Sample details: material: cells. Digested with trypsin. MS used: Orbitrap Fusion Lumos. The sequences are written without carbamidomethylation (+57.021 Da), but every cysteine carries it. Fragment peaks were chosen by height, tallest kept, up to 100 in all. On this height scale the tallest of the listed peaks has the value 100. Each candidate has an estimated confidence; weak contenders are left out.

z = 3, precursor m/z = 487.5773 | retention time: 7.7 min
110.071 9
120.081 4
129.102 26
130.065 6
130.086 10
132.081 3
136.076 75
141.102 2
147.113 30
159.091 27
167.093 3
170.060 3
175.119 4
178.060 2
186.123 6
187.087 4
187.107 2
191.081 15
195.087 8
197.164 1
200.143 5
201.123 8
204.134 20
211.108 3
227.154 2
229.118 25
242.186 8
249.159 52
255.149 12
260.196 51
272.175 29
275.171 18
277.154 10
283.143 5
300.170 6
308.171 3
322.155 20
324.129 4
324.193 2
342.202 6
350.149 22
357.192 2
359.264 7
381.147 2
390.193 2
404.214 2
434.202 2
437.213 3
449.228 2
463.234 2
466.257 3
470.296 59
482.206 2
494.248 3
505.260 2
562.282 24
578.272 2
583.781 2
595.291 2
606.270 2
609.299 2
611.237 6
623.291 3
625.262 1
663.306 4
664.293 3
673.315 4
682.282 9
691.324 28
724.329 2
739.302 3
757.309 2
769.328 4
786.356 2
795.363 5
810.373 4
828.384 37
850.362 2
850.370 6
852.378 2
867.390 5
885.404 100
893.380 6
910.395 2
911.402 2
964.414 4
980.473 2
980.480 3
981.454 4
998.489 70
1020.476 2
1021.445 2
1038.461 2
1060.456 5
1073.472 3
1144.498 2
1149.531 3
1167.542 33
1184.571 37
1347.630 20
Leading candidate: IYWLGHEGTEAGK (prob. 99%)
Modifications: none; Chemical formula: C67H97N17O20; Calculated monoisotopic mass: 1459.7096 Da; Error: +0.3 ppm; Matched intensity: 69%; Bonds covered: 12 of 12; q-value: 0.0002; Order not shown by the fragments: none
Peak labels:
110.071 Imm-H
129.102 y1-H2O
130.086 y1-NH3
136.076 Imm-Y
147.113 y1
159.091 Imm-W
167.093 int(GH-CO)
186.123 y2-H2O
187.107 y2-NH3
195.087 int(GH)
204.134 y2
249.159 a2
272.175 int(WL-CO)
275.171 y3
277.154 b2
300.170 int(WL)
308.171 int(LGH)
322.155 int(YW-CO)
324.129 int(GHE)
350.149 int(YW)
357.192 int(WLG)
404.214 y4
434.202 y9-H2O^2
437.213 int(LGHE)
463.234 b3
494.248 int(WLGH)
505.260 y5
562.282 y6
583.781 y11-H2O^2
673.315 y7-H2O
691.324 y7
810.373 y8-H2O
828.384 y8
867.390 y9-H2O
885.404 y9
980.480 y10-H2O
981.454 y10-NH3
998.489 y10
1167.542 y11-NH3
1184.571 y11
1347.630 y12